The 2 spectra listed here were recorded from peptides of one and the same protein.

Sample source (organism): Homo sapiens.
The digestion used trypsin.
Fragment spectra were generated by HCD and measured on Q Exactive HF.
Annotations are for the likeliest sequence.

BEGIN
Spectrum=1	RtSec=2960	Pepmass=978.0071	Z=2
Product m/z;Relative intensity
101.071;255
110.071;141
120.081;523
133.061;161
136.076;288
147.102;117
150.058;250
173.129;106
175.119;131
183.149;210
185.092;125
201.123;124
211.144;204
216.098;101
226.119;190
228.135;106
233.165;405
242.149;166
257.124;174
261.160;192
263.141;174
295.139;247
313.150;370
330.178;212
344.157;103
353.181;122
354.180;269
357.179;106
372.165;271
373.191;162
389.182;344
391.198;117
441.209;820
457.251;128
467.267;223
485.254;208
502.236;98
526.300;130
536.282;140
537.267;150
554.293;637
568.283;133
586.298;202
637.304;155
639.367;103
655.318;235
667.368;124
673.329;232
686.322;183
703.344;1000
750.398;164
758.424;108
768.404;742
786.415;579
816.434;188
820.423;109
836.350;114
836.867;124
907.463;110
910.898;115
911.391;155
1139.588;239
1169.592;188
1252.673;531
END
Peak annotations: [(703.34, "y6"), (441.21, "internal PSQQ"), (768.40, "b7-H2O"), (554.29, "internal PSQQL"), (786.42, "b7"), (1252.67, "b11"), (120.08, "Imm-F"), (313.15, "internal PSQ"), (372.17, "b3"), (101.07, "Imm-Q"), (150.06, "y1"), (295.14, "internal PSQ-H2O"), (1139.59, "b10"), (655.32, "b6-H2O"), (673.33, "b6"), (183.15, "internal LP-CO"), (485.25, "b4"), (211.14, "internal LP"), (586.30, "b5"), (226.12, "internal PQ"), (816.43, "y7"), (1169.59, "y10"), (686.32, "y6-NH3"), (263.14, "y2"), (257.12, "internal QQ"), (242.15, "internal QL"), (373.19, "y3-H2O"), (110.07, "Imm-H"), (568.28, "b5-H2O"), (185.09, "internal PS"), (201.12, "internal SL"), (391.20, "y3"), (758.42, "a7"), (173.13, "internal SL-CO"), (344.16, "internal SQQ"), (216.10, "internal SQ"), (502.24, "y4-NH3")]
Top hit: FSHLTSLPQQLPSQQLM
Assignment confidence: 0.99

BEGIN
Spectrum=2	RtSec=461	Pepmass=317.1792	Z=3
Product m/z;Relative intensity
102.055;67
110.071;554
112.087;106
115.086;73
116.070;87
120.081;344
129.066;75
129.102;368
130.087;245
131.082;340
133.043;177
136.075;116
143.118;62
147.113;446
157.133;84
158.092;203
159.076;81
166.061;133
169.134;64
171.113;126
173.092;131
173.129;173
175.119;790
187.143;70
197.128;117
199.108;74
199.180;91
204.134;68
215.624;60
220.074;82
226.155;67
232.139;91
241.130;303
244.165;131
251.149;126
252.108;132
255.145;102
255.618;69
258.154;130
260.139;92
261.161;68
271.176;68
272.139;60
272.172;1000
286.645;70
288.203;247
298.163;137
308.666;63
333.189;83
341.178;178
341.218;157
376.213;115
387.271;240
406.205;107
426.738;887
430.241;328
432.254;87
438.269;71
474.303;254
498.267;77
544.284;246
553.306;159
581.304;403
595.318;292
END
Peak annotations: [(272.17, "y2"), (426.74, "y7²⁺"), (175.12, "y1"), (595.32, "y5"), (158.09, "y1-NH3"), (298.16, "y5²⁺"), (171.11, "a2"), (376.21, "y6²⁺"), (112.09, "Imm-R-NH3"), (255.15, "y2-NH3"), (498.27, "y4"), (199.11, "b2"), (102.06, "Imm-E")]
Top hit: PTRPPEPR
Assignment confidence: 0.99

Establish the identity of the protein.
La-related protein 1 (LARP1, Q6PKG0).

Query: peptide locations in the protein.
PTRPPEPR (272-279), FSHLTSLPQQLPSQQLM (579-595).

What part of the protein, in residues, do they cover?
25 of the 1096 residues, or 2%.